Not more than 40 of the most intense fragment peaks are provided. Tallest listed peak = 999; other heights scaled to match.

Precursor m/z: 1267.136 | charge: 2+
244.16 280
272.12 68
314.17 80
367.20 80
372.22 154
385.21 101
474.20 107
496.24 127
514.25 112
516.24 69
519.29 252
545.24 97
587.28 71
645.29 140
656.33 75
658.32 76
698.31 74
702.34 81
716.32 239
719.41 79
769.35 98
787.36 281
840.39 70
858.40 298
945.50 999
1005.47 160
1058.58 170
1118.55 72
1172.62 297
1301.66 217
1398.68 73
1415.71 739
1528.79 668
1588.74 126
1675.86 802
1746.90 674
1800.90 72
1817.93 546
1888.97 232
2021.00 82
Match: ELAAEMAAAFLNENLPESIFGAPK
Confidence: firm
Could also be: -
Mods: none | Molecular formula: C114H177N27O36S | Calculated mass: 2532.2570 Da | Explained intensity: 93% | Cleavages seen: 17 of 23 | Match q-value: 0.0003 | Protein: Splicing factor 3B subunit 3 (SF3B3, Q15393)
Peak identities: y9 at 945.50, y15 at 1675.86, y13 at 1415.71, y16 at 1746.90, y14 at 1528.79, y17 at 1817.93, b9 at 858.40, y11 at 1172.62, b8 at 787.36, y2 at 244.16, y5 at 519.29, b7 at 716.32, y18 at 1888.97, y12 at 1301.66, y10 at 1058.58, b10 at 1005.47, y4 at 372.22, b6 at 645.29, b5-H2O at 496.24, b15 at 1588.74, b5 at 514.25, b4 at 385.21, b8-H2O at 769.35, b3 at 314.17, b4-H2O at 367.20, y7 at 719.41, b7-H2O at 698.31, y13-NH3 at 1398.68, b11 at 1118.55, y17-NH3 at 1800.90, b9-H2O at 840.39, internal AAE at 272.12

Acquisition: This sample is of Homo sapiens origin. Digestion of the proteins employed trypsin. The data come from Q Exactive. Fragments with a clear isotope pattern were recalculated as singly charged ions.